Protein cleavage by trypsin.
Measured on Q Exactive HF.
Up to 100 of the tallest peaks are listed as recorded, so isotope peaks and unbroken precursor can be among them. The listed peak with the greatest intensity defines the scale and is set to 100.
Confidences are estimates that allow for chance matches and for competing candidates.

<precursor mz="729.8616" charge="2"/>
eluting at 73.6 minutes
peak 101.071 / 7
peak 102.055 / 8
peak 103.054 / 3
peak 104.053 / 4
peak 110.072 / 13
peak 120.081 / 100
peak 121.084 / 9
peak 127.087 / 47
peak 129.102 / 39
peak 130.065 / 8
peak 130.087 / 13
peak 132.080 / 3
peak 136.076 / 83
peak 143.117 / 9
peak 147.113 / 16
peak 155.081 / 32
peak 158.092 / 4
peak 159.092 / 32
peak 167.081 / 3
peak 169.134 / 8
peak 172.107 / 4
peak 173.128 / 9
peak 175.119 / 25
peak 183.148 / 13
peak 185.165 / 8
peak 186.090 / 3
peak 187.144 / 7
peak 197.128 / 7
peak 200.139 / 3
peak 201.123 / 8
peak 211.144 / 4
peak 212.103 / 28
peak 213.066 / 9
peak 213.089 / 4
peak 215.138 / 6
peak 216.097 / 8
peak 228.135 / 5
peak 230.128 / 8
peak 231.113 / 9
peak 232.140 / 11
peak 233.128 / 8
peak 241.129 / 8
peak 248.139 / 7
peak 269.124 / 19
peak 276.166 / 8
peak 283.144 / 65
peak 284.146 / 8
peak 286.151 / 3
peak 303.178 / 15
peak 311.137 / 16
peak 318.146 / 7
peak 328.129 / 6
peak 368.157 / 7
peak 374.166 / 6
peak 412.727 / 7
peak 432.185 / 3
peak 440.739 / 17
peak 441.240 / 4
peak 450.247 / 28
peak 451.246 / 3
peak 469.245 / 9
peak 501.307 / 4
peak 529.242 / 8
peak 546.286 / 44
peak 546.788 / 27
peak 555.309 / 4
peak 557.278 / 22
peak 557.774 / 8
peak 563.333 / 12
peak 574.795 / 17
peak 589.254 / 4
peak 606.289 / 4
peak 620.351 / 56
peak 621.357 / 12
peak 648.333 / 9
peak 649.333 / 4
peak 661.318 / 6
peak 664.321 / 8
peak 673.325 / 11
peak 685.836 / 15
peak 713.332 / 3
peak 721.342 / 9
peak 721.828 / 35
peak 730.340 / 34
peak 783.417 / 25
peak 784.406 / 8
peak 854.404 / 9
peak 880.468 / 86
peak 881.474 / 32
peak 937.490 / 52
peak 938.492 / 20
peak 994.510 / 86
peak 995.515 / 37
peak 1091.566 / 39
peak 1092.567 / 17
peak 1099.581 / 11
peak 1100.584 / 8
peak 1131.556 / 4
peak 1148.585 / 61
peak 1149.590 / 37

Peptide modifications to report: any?
No modification to report.

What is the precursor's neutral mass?
Subtract 1.00728 from the m/z and multiply the result by 2: 1457.709 Da.

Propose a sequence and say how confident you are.
* FYGPGGPYGLFAGR, 0.99

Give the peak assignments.
120.081 [imm(F)]; 121.084 [imm(F) isotope]; 127.087 [int. GP-CO]; 136.076 [imm(Y)]; 155.081 [int. GP]; 158.092 [y_1-NH3]; 175.119 [y_1]; 212.103 [int. GPG]; 232.140 [y_2]; 269.124 [int. GPGG]; 283.144 [a_2]; 284.146 [a_2 isotope]; 286.151 [y_3-NH3]; 303.178 [y_3]; 311.137 [b_2]; 318.146 [int. YGP]; 368.157 [b_3]; 440.739 [y_8^2]; 441.240 [y_8^2 isotope]; 450.247 [y_4]; 451.246 [y_4 isotope]; 469.245 [y_9^2]; 529.242 [int. PGGPYG]; 546.286 [y_11^2]; 546.788 [y_11^2 isotope]; 563.333 [y_5]; 574.795 [y_12^2]; 620.351 [y_6]; 621.357 [y_6 isotope]; 649.333 [int. PYGLFA]; 721.342 [precursor-NH3^2]; 783.417 [y_7]; 880.468 [y_8]; 881.474 [y_8 isotope]; 937.490 [y_9]; 938.492 [y_9 isotope]; 994.510 [y_10]; 995.515 [y_10 isotope]; 1091.566 [y_11]; 1092.567 [y_11 isotope]; 1131.556 [y_12-NH3]; 1148.585 [y_12]; 1149.590 [y_12 isotope]

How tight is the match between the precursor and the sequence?
Error in ppm: -0.4 (calculated m/z 729.8619).

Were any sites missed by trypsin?
It has none.

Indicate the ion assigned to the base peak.
Peak at m/z 120.081, assigned imm(F): the immonium ion of phenylalanine.

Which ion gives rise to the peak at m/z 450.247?
The ion y_4 accounts for m/z 450.247: the last 4 residues (FAGR), charge 1+.